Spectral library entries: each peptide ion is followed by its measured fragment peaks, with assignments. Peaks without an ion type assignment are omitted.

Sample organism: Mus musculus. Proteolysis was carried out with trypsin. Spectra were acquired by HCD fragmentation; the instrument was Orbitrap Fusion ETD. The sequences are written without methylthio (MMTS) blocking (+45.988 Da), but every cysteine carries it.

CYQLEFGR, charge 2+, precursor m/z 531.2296
120.080 713 = imm(F),
136.075 999 = imm(Y),
158.092 249 = y1-NH3,
175.118 859 = y1,
285.072 731 = a2,
379.209 317 = y3,
508.250 380 = y4,
621.337 677 = y5,
732.368 309 = y6-NH3,
749.394 928 = y6
Match confidence: 0.99